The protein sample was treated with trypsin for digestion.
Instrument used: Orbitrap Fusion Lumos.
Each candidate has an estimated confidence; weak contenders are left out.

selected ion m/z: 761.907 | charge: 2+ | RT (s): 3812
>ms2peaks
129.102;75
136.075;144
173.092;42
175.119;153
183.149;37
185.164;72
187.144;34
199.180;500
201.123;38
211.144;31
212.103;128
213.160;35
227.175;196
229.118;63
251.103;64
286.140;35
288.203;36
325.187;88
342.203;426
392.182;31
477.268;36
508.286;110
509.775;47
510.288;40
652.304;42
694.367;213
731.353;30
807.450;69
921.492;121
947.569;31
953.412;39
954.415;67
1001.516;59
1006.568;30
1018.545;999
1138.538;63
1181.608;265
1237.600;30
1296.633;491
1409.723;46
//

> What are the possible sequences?
IIDYPNIWGYLR
Assignment confidence: 0.99
Next best: none

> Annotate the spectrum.
136.075 (immonium Y) | 175.119 (y1) | 199.180 (a2) | 201.123 (int ID-CO) | 212.103 (int PN) | 227.175 (b2) | 229.118 (int ID) | 288.203 (y2) | 325.187 (int PNI) | 342.203 (b3) | 392.182 (int IDY) | 508.286 (y4) | 509.775 (y8^2) | 694.367 (y5) | 731.353 (int PNIWGY) | 807.450 (y6) | 921.492 (y7) | 1001.516 (y8-NH3) | 1018.545 (y8) | 1181.608 (y9) | 1296.633 (y10) | 1409.723 (y11)

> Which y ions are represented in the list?
y1, y2, y4, y5, y6, y7, y8, y9, y10 and y11.

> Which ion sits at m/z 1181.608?
It is y9 at m/z 1181.608: the last 9 residues (YPNIWGYLR), charge 1+.